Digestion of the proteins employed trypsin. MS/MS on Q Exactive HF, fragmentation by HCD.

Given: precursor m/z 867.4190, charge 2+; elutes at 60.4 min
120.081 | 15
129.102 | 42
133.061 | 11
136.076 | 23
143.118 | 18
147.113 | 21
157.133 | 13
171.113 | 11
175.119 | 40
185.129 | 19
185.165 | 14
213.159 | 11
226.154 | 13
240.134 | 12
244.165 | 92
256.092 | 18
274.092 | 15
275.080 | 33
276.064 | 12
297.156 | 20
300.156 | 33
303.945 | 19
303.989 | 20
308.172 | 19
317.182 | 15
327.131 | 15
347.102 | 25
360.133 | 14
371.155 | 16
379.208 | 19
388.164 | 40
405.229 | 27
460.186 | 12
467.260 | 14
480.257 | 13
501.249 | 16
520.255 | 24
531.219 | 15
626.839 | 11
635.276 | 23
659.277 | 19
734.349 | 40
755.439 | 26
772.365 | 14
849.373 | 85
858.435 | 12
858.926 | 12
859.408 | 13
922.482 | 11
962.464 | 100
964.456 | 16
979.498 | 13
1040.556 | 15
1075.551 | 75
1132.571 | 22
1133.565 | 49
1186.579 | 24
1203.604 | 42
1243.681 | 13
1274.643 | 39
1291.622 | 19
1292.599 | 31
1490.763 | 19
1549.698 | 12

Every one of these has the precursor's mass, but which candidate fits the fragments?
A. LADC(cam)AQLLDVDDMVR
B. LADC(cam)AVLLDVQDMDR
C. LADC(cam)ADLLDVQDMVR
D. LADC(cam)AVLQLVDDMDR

A: LADC(cam)AQLLDVDDMVR. b and y ion matches: 17 for A, 8 for B, 10 for C and 8 for D.

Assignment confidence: 99%
Marked peaks: a2 157.133, y1 175.119, b2 185.129, internal-DC(cam) 276.064, b3 300.156, internal-ADC(cam) 347.102, internal-C(cam)AQ 360.133, y3 405.229, b4 460.186, y4 520.255, b5 531.219, y5 635.276, b6 659.277, y6 734.349, b7 772.365, y7 849.373, y8 962.464, y9 1075.551, y10-NH3 1186.579, y10 1203.604, y11 1274.643, y13 1549.698